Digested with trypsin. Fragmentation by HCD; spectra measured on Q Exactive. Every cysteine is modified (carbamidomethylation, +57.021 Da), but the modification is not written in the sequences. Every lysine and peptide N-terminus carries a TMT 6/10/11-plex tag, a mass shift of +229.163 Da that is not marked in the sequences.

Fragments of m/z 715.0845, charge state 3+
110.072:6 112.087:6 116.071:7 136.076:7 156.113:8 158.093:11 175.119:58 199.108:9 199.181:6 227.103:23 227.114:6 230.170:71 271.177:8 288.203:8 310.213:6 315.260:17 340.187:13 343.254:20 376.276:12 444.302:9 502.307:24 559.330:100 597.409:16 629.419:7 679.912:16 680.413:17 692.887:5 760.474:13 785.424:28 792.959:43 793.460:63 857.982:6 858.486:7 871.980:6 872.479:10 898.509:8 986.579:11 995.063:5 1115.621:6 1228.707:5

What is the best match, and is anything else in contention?
ITDPEILESRYPVILR
How sure: 99%
Alternatives: none found

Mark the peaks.
175.12: y1, 288.20: y2, 597.41: y5, 760.47: y6, 502.31: y8++, 679.91: y11++, 792.96: y13++, 343.25: b1, 444.30: b2, 559.33: b3, 785.42: b5, 898.51: b6, 871.98: b13++, 158.09: y1-NH3, 271.18: y2-NH3, 986.58: y8-NH3, 1115.62: y9-NH3, 1228.71: y10-NH3, 315.26: a1, 199.11: int. PE-CO, 227.10: int. PE, 310.21: int. PVI, 340.19: int. PEI, 112.09: immonium R-NH3, 136.08: immonium Y, 230.17: tag ion, 680.41: y11++ isotope, 793.46: y13++ isotope, 872.48: b13++ isotope

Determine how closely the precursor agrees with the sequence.
Using the theoretical m/z of 715.0823, one obtains an error of +3.0 ppm.

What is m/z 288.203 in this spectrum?
The ion y2 accounts for m/z 288.203: the last 2 residues (LR), charge 1+.

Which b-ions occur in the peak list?
b1, b2, b3, b5, b6 and b13.